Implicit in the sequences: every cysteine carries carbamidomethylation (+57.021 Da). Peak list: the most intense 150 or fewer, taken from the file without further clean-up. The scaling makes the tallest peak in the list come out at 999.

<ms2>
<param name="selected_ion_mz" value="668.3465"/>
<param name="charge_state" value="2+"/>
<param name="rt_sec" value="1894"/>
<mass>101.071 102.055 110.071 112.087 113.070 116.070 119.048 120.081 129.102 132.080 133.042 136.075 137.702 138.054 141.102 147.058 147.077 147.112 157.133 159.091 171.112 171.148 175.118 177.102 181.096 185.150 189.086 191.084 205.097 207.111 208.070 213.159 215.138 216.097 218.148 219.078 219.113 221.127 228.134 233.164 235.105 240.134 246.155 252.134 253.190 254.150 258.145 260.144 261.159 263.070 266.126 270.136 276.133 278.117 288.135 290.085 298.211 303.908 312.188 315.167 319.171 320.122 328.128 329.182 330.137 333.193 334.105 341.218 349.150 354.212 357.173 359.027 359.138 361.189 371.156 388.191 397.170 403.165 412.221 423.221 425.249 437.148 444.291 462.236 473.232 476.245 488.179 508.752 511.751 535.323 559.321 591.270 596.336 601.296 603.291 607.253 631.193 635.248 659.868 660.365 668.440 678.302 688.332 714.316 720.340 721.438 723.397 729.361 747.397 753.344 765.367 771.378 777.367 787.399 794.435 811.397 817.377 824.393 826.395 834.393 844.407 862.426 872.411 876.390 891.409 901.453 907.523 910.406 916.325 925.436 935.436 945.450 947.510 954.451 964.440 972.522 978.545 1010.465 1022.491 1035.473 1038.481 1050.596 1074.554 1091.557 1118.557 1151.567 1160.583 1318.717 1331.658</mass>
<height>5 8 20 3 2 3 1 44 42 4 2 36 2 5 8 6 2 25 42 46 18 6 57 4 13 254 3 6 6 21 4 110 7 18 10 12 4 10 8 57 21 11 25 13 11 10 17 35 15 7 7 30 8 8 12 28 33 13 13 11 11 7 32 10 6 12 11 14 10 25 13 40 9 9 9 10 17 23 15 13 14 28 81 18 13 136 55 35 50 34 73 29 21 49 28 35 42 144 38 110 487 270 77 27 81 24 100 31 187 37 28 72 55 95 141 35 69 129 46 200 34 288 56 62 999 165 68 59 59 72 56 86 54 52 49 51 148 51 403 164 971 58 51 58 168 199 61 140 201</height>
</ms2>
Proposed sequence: ALLFGGVSDTEAR
Match confidence: very high, 99%
Mods: none
Chemical formula: C58H94N16O20
Calculated monoisotopic mass: 1334.6830 Da
Cleavages seen: 10 of 12
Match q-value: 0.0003
From protein: DUF4110 domain-containing protein (PPAR00522_LOCUS11781, A0A7S0UYK7)
Residues: 333-345
Residues the ladder does not order: A1-L2, T10-E11
Assignments: 102.055 (imm(E)) | 112.087 (imm(R-NH3)) | 120.081 (imm(F)) | 157.133 (a2) | 175.118 (y1) | 246.155 (y2) | 298.211 (b3) | 476.245 (y4) | 559.321 (b6) | 591.270 (y5) | 678.302 (y6) | 777.367 (y7) | 834.393 (y8) | 891.409 (y9) | 1038.481 (y10) | 1151.567 (y11)

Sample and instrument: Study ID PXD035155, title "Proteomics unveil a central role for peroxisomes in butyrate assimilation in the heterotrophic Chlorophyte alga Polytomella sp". Source organism: Polytomella sp. SAG 198.80. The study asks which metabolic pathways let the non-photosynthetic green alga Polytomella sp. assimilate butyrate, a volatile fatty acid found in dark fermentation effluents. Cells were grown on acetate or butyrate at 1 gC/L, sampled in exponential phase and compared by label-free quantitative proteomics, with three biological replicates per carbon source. Sample details: strain: SAG 198.80; material: cells; medium: HBP medium with butyrate (1 gC/L); time: exponential growth phase. The sample was digested using trypsin. Instrument used: Q Exactive HF.